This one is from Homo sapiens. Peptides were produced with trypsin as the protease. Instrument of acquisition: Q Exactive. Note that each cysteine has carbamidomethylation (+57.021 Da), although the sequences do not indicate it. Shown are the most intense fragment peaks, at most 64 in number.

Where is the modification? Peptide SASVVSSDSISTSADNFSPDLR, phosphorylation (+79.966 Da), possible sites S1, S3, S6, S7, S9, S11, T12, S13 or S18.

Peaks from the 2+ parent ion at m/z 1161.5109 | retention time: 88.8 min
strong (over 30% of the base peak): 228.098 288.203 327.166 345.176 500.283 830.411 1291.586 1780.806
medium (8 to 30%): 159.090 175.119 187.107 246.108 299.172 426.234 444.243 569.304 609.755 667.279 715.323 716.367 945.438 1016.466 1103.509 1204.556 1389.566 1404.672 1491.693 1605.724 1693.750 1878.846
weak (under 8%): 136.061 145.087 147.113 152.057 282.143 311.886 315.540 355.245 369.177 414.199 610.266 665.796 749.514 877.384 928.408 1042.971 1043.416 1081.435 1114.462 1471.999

The site is S18, and the peptide is written SASVVSSDSISTSADNFS[+79.9663]PDLR. Fits S18, not S13: y5 at 667.279, y8 at 1043.416 and y9 at 1114.462. The fragment evidence, y5 at 667.279, y8 at 1043.416 and y9 at 1114.462, agrees with S18 but not with T12. Looking at y5 at 667.279, y8 at 1043.416 and y9 at 1114.462, the match is with S18, not with S11.

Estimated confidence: high, 99%
Peak identities: y1 at 175.119, y2 at 288.203, y4 at 500.283, y5 at 667.279, y8 at 1043.416, y9 at 1114.462, y12 at 1389.566, b3 at 246.108, b4 at 345.176, b5 at 444.243, y5-H3PO4 at 569.304, y6-H3PO4 at 716.367, y7-H3PO4 at 830.411, y8-H3PO4 at 945.438, y11-H3PO4 at 1204.556, y12-H3PO4 at 1291.586, y13-H3PO4 at 1404.672, y14-H3PO4 at 1491.693, y16-H3PO4 at 1693.750, y17-H3PO4 at 1780.806, b3-H2O at 228.098, b4-H2O at 327.166, b5-H2O at 426.234, b8-H2O at 715.323, internal-SV at 187.107